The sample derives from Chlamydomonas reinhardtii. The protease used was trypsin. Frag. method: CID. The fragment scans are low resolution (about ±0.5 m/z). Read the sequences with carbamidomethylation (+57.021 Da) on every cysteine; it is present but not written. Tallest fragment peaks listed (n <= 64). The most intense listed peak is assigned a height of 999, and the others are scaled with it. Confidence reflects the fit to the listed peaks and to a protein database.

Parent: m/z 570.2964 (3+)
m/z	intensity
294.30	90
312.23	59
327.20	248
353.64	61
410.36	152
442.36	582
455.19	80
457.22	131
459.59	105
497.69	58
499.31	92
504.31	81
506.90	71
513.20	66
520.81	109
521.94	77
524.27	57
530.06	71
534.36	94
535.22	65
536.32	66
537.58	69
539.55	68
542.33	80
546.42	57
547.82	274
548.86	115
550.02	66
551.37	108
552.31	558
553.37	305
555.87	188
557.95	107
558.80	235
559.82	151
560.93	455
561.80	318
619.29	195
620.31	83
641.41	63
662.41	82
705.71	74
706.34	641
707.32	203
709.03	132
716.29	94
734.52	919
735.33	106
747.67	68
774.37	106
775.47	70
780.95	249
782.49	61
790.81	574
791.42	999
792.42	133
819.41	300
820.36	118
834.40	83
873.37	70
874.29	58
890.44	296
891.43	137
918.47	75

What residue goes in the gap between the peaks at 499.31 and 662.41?
Difference 163.10, in line with tyrosine (Y) (residue mass 163.06).

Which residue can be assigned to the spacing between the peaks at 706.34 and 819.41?
Between the peaks lies a gap of 113.07, matching leucine or isoleucine (L/I), for which the residue mass is 113.08.

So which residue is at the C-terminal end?
Lysine, K.

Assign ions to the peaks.
- 504.31: y4
- 619.29: y5
- 706.34: y6
- 353.64: y6^2
- 819.41: y7
- 410.36: y7^2
- 918.47: y8
- 524.27: y9^2
- 641.41: y11^2
- 734.52: y13^2
- 790.81: y14^2
- 499.31: b5
- 662.41: b6
- 791.42: b7
- 890.44: b8
- 709.03: b13-H2O^2
- 620.31: y5 13C
- 707.32: y6 13C
- 792.42: b7 13C
- 820.36: y7 13C
- 891.43: b8 13C

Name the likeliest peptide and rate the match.
1. KIGEAYEVLSDDNKK, probability 99%

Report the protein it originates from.
Chloroplast DnaJ-like protein 1 (CDJ1, Q66YD3), residues 91 to 105.